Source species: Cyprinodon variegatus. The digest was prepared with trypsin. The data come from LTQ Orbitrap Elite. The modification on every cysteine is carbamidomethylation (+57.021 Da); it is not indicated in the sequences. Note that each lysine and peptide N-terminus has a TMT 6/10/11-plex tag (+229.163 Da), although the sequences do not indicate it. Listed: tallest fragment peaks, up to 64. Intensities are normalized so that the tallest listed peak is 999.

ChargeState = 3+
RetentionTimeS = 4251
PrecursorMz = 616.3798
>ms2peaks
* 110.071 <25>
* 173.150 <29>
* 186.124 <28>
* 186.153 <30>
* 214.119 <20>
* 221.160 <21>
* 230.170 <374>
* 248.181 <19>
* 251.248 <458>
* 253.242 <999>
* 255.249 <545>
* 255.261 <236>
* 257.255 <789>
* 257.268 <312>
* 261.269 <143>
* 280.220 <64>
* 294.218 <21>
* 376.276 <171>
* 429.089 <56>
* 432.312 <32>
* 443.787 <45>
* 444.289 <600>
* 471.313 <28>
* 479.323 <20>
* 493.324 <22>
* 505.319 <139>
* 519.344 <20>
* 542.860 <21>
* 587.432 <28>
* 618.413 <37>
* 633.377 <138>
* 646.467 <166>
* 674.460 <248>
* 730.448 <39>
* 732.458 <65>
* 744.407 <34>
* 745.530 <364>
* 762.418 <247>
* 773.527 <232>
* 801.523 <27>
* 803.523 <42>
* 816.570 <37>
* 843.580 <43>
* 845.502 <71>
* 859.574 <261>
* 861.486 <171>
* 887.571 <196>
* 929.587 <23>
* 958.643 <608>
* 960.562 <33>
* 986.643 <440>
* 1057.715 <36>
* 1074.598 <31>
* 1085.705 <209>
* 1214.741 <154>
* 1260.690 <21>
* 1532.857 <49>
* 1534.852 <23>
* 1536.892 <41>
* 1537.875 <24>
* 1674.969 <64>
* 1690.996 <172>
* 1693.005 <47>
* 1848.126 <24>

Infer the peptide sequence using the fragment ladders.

The neutral mass of the precursor (m/z 616.3798, 3+) is 1846.118 Da.

Start at 19.018 (water plus a proton) and follow the y series from the C-terminus:
y1 376.276: +357.258 = K(+229.16)
y2 505.319: +129.043 = E
y3 633.377: +128.058 = Q
y4 762.418: +129.041 = E
y5 861.486: +99.068 = V
y6 960.562: +99.076 = V
y7 1074.598: +114.036 = N
y 1260.690: +186.092 = perhaps W, or S + V (order unknown)
Subtract the last y ion from the whole peptide (MH+): 586.43 = K(+229.16) with the terminal +229.16

Stepping through the b ions from the N-terminus, beginning from a proton (1.007):
b1 587.432: +586.425 = K(+229.16) with the terminal +229.16
b2 674.460: +87.028 = S
b3 773.527: +99.067 = V
b4 887.571: +114.044 = N
b5 986.643: +99.072 = V
b6 1085.705: +99.062 = V
b7 1214.741: +129.036 = E
MH+ - H2O - last b ion: 614.37 = a gap of unknown composition

The matched peptide reads KSVNVVEQEK and has a calculated mass of 1846.113 Da.

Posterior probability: 0.99
What each peak is: cleaved tag at 230.170, b1^2+ at 294.218, y1 at 376.276, b4^2+ at 444.289, y2 at 505.319, b1 at 587.432, y3 at 633.377, a2 at 646.467, b2 at 674.460, y4-H2O at 744.407, a3 at 745.530, y4 at 762.418, b3 at 773.527, a4 at 859.574, y5 at 861.486, b4 at 887.571, a5 at 958.643, y6 at 960.562, b5 at 986.643, a6 at 1057.715, y7 at 1074.598, b6 at 1085.705, b7 at 1214.741, y9 at 1260.690